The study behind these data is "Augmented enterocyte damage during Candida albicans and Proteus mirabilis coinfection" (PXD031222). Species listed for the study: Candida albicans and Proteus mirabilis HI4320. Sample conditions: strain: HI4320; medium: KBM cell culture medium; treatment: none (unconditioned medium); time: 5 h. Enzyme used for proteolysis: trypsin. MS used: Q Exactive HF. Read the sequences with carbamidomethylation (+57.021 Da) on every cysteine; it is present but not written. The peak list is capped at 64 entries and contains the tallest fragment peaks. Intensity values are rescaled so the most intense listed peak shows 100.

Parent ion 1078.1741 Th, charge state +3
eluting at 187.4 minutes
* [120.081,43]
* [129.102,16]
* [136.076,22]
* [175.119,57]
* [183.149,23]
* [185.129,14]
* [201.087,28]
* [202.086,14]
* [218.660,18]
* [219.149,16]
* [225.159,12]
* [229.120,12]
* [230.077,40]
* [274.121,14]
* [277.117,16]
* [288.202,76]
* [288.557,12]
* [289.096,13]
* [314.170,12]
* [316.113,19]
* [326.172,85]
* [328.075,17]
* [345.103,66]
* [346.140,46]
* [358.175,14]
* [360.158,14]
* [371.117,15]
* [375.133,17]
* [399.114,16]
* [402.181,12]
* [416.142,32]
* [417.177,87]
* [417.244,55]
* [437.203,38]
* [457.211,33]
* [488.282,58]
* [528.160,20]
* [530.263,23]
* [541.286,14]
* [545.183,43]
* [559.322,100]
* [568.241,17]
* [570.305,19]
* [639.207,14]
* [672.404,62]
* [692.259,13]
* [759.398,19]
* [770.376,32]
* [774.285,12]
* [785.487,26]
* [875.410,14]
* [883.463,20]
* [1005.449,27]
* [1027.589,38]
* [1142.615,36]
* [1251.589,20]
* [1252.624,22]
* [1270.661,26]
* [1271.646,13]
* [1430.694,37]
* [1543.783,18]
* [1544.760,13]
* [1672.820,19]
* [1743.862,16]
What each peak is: 175.119 [y_1 +R] | 288.202 [y_2 +L] | 417.244 [y_3 +E] | 488.282 [y_4 +A] | 559.322 [y_5 +A] | 672.404 [y_6 +L] | 785.487 [y_7 +L] | 1027.589 [y_9 +NQ] | 1142.615 [y_10 +D] | 1270.661 [y_11 +Q] | 1430.694 [y_12 +C] | 1543.783 [y_13 +L] | 1672.820 [y_14 +E] | 1743.862 [y_15 +A] | 230.077 [b_2 +DN] | 345.103 [b_3 +D] | 416.142 [b_4 +A] | 545.183 [b_5 +E] | 692.259 [b_6 +F] | 328.075 [b_3-17] | 399.114 [b_4-17] | 528.160 [b_5-17] | 774.285 [b_7-17] | 202.086 [a_2] | 185.129 [LA internal] | 201.087 [AE internal] | 229.120 [VE internal] | 274.121 [LC internal] | 277.117 [EF internal] | 289.096 [CQ internal] | 314.170 [LAE internal] | 316.113 [DAE internal] | 326.172 [VEP internal] | 360.158 [LDM internal] | 402.181 [LCQ internal] | 457.211 [PLDM internal] | 120.081 [imm F]
Call: DNDAEFVEPLDMLAELCQDNQLLAAELR (99%)
Mods: only the fixed ones; Mass error: -1.8 ppm; Share of listed intensity explained: 67%; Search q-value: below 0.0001; Protein's organism: Proteus mirabilis; Order not shown by the fragments: D1-N2, V7-L13, N20-Q21